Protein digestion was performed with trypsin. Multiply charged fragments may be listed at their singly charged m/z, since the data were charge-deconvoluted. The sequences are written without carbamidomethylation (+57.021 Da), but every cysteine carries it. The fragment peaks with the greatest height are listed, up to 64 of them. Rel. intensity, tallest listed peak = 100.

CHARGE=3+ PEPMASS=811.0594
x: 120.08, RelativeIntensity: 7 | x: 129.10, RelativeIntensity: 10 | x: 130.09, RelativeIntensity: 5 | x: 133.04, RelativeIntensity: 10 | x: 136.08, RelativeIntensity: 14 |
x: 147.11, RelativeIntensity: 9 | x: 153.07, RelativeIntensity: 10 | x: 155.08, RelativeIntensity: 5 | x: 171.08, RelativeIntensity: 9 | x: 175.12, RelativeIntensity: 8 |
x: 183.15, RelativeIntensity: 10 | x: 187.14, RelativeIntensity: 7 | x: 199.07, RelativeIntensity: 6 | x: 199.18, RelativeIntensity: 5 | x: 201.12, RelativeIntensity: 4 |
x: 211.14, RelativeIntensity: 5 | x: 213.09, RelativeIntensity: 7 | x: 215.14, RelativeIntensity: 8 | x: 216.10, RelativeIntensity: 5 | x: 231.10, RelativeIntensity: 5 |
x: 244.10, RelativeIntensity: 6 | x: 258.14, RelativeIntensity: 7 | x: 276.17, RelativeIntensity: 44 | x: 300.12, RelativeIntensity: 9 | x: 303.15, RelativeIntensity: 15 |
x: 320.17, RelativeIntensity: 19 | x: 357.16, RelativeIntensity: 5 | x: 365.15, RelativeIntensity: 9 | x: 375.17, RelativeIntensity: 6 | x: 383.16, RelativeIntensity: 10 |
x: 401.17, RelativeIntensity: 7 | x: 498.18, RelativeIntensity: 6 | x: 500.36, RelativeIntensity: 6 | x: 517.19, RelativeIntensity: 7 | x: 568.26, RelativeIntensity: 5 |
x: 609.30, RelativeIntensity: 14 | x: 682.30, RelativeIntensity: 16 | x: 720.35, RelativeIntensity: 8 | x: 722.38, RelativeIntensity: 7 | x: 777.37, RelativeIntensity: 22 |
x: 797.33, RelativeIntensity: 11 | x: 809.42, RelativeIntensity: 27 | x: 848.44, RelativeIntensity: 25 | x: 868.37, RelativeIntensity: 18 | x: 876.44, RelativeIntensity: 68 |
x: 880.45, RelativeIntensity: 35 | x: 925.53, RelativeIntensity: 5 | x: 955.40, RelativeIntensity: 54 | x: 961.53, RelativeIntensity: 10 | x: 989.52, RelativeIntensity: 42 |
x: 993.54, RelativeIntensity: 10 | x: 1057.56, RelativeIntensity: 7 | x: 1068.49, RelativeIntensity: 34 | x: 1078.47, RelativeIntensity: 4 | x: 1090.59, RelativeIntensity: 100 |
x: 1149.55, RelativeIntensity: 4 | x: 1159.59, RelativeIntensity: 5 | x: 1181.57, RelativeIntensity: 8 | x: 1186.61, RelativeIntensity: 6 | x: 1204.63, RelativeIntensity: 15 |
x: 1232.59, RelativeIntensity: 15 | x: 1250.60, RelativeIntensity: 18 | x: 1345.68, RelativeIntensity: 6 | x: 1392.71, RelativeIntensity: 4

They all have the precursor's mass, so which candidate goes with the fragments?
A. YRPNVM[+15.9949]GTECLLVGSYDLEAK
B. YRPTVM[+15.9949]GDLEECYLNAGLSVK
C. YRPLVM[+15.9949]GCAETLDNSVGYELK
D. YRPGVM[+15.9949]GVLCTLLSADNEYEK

D - YRPGVM[+15.9949]GVLCTLLSADNEYEK. Series b and y, matched ions: 3 for A, 2 for B, 2 for C and 15 for D.

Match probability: 0.99
Ions assigned: 147.11 y1 | 568.26 y4 | 682.30 y5 | 797.33 y6 | 868.37 y7 | 955.40 y8 | 1068.49 y9 | 1181.57 y10 | 320.17 b2 | 720.35 b6 | 777.37 b7 | 876.44 b8 | 989.52 b9 | 1149.55 b10 | 1250.60 b11 | 129.10 y1-H2O | 130.09 y1-NH3 | 258.14 y2-H2O | 303.15 b2-NH3 | 925.53 b9-CH4SO | 1186.61 b11-CH4SO | 1232.59 b11-H2O | 1345.68 b12-H2O | 809.42 b15-NH3(2+) | 848.44 a8 | 961.53 a9 | 155.08 int(PG) | 187.14 int(TL-CO) | 201.12 int(LS) | 215.14 int(TL) | 357.16 int(LCT-H2O) | 375.17 int(LCT) | 133.04 imm. C(cam) | 136.08 imm. Y